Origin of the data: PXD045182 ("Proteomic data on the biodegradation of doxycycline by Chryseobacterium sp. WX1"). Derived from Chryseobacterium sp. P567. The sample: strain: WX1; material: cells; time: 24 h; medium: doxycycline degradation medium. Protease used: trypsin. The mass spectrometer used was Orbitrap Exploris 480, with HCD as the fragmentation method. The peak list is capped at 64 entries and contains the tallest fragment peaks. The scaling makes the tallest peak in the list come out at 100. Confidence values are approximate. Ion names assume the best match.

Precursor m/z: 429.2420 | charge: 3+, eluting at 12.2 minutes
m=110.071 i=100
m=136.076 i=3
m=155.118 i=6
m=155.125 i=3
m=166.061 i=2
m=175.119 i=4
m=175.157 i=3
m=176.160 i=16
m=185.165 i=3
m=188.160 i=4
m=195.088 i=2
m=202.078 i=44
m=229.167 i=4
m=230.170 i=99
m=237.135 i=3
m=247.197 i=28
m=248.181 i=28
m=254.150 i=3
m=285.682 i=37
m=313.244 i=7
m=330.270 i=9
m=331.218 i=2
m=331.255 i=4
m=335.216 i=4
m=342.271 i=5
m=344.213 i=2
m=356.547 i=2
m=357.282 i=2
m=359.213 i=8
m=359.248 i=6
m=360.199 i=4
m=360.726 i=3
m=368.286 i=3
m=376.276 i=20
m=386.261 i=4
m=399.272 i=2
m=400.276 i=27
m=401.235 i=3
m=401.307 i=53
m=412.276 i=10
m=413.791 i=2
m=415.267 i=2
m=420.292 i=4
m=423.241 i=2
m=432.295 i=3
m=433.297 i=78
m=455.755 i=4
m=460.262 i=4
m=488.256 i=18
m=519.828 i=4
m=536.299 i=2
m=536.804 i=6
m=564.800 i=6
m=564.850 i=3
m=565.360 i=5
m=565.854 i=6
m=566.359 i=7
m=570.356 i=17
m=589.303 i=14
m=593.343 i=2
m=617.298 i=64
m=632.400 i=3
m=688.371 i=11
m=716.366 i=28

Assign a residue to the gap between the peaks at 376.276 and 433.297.
With a residue mass of 57.021, glycine (G) matches the gap of 57.021.

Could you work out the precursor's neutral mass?
1284.704 Da [(m/z − 1.00728) × 3].

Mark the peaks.
mz,ion
376.276,y1 +K[TMT6plex]
433.297,y2 +G
570.356,y3 +H
285.682,y3++
335.216,y4++ +V
359.213,b1 +[TMT6plex]-E
488.256,b2 +E
617.298,b3 +E
716.366,b4 +V
359.248,y1-NH3
331.218,a1
460.262,a2
589.303,a3
688.371,a4
423.241,precursor-H2O+++
195.088,int. HG
237.135,int. VH
110.071,imm H
230.170,cleaved tag

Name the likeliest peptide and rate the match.
* [TMT6plex]-EEEVHGK[TMT6plex] | 0.98